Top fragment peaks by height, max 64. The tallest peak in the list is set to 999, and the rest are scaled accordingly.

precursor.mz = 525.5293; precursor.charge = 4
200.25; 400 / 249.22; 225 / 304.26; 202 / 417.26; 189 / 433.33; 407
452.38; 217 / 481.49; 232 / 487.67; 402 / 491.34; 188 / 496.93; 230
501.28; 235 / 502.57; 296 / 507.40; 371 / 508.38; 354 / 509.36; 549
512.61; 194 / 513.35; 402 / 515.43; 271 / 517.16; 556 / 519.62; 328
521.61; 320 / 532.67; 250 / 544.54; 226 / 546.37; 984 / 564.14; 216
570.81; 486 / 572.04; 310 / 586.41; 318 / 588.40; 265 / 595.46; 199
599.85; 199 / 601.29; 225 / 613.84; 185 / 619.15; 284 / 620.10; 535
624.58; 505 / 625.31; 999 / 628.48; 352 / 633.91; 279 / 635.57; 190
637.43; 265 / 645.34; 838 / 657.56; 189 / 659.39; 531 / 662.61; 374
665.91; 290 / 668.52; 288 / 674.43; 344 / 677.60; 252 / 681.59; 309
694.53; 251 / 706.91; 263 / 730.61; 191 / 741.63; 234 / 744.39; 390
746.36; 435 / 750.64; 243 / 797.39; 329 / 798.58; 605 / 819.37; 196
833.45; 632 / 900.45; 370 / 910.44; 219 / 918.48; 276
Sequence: NLYINKDTKVIC(cam)QGFTGK
Conf.: firm
Molecular formula: C93H151N25O28S
Intensity explained: 23%
Bond coverage: 10 of 17
Protein match: Succinate--CoA ligase [ADP/GDP-forming] subunit alpha, mitochondrial (SUCLG1, A0A6J0VF83)
Protein positions: 32-49
Taxon: Pogona vitticeps
Observed mass: 2098.088 Da
Order taken from the database: L2-I4, T8-V10, F15-K18
Ions assigned: 798.58 y14++, 509.36 y5, 620.10 y11++, 746.36 b6, 200.25 a2, 662.61 y17+++, 797.39 y7, 637.43 y6, 677.60 y12++, 741.63 y13++, 601.29 b5-NH3, 910.44 y8, 452.38 y4, 595.46 b10++, 491.34 y5-H2O

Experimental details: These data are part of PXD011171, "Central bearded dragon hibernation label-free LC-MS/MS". Source species: Pogona vitticeps. Proteins were subjected to digestion with trypsin. Mass spectrometer: Orbitrap Fusion Lumos. Fragment m/z values are accurate only to about 0.5.